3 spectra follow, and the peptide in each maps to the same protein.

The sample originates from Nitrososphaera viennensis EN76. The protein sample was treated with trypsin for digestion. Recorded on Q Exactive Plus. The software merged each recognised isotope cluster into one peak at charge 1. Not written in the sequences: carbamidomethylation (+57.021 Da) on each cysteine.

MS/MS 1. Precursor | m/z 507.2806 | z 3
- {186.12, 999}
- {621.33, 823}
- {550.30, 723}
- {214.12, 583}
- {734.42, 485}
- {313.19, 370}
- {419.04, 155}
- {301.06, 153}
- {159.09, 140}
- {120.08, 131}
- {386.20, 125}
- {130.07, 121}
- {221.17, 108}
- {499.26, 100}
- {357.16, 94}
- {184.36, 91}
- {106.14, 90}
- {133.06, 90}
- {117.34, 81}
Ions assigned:
120.08	immonium F
159.09	immonium W
186.12	a2
214.12	b2
313.19	b3
386.20	y3-17
499.26	b4
550.30	y4
621.33	y5
734.42	y6
Best hit: NVVWTSVLAFQQK
P(correct): 99%

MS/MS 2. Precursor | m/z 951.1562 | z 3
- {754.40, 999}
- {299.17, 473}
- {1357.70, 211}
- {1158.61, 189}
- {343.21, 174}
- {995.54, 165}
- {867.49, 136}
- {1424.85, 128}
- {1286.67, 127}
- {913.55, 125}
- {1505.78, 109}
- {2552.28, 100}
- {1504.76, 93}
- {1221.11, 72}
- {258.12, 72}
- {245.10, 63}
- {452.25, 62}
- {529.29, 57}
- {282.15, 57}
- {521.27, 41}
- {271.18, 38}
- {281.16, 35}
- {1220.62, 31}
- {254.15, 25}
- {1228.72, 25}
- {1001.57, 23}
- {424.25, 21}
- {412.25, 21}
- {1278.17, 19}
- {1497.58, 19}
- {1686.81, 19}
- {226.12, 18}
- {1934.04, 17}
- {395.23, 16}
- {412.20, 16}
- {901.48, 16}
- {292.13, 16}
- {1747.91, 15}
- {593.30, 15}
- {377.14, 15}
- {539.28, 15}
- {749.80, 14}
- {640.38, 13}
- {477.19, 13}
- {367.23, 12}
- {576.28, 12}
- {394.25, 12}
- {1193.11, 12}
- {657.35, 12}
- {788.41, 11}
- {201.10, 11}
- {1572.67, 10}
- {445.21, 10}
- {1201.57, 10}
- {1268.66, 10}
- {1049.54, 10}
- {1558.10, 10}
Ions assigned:
226.12	internal PQ
271.18	a3
281.16	b3-18
282.15	b3-17
292.13	internal QY
299.17	b3
343.21	y3
394.25	b4-18
395.23	b4-17
412.20	internal PQW
412.25	b4
452.25	b5-17
529.29	y4
539.28	b6-17
657.35	y5
754.40	y6
867.49	y7
901.48	b9-18
995.54	y8
1049.54	b19^2+
1158.61	y9
1201.57	b12-18
1220.62	y21^2+
1286.67	y10
1357.70	y11
1504.76	y12
Best hit: QGILGSYSIADNKFAQYQIPQWPAR
P(correct): 99%

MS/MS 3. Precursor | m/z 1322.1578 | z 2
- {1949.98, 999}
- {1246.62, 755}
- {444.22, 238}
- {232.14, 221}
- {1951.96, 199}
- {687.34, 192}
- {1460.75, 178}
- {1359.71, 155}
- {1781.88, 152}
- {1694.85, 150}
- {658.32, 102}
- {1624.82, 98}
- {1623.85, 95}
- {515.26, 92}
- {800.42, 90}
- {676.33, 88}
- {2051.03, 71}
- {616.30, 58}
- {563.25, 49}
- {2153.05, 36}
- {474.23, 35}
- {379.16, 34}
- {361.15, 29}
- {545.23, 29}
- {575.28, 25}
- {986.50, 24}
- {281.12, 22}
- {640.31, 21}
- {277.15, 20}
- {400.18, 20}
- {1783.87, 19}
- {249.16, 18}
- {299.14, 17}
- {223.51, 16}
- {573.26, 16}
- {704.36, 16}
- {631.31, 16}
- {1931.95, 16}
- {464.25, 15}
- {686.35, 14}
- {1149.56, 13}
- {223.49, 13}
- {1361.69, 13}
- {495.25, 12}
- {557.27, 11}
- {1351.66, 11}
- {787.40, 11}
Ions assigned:
232.14	y2
249.16	a2
277.15	b2
379.16	internal YGGT
444.22	y4
474.23	b5-18
515.26	y5
575.28	b6-18
616.30	y6
676.33	b7-18
687.34	y7
800.42	y8
986.50	y9
1149.56	y10
1246.62	y11
1359.71	y12
1460.75	y13
1694.85	y15
1781.88	y16
1931.95	y18-18
1949.98	y18
2051.03	y19
Best hit: IYGGTTTPASAYTLPYWIATAPDGR
P(correct): 99%

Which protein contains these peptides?
Putative streptogramin lyase (NVIE_003330, A0A060HCR5).

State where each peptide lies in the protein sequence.
QGILGSYSIADNKFAQYQIPQWPAR (117-141), NVVWTSVLAFQQK (257-269), IYGGTTTPASAYTLPYWIATAPDGR (337-361).

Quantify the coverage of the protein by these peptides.
63 out of 543 residues (12%).